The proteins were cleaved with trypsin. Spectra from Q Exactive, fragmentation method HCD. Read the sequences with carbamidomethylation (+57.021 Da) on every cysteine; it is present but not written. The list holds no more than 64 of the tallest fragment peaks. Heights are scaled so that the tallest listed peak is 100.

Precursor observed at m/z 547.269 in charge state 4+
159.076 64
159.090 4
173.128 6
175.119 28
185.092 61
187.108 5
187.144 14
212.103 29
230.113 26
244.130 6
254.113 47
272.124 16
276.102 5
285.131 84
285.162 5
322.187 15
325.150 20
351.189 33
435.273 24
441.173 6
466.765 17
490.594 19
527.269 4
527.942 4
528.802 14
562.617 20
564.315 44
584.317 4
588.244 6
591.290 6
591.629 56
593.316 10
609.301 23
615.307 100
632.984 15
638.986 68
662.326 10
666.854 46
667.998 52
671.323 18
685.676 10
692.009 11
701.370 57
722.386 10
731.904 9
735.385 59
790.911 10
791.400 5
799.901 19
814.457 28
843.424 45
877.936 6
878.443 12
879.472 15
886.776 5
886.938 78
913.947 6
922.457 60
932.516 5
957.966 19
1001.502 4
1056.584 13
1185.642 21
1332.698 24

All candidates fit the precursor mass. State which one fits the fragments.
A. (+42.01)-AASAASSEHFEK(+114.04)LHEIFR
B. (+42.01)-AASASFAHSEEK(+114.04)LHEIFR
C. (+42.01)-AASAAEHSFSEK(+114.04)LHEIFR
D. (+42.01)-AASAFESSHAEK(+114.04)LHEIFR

A, (+42.01)-AASAASSEHFEK(+114.04)LHEIFR.

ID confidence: 0.99
Ions assigned:
internal AS	159.076
y(1)	175.119
b(2)	185.092
internal ASA-H2O	212.103
internal ASA	230.113
a(3)	244.130
b(3)-H2O	254.113
b(3)	272.124
y(2)	322.187
b(4)-H2O	325.150
y(5)^2+	351.189
y(3)	435.273
internal SSEH	441.173
y(10)^3+	490.594
y(7)^2+	528.802
y(12)^3+	562.617
y(4)	564.315
y(8)-H2O^2+	584.317
y(13)^3+	591.629
y(8)^2+	593.316
y(14)^3+	615.307
y(15)^3+	638.986
y(9)^2+	666.854
y(16)^3+	667.998
b(17)^3+	671.323
y(5)	701.370
y(10)^2+	735.385
y(11)-H2O^2+	790.911
y(11)-NH3^2+	791.400
y(11)^2+	799.901
y(6)	814.457
y(12)^2+	843.424
y(13)-H2O^2+	877.936
y(13)-H2O^2+ isotope	878.443
y(13)^2+	886.938
y(14)-NH3^2+	913.947
y(14)^2+	922.457
y(15)^2+	957.966
y(16)^2+	1001.502
y(7)	1056.584
y(8)	1185.642
y(9)	1332.698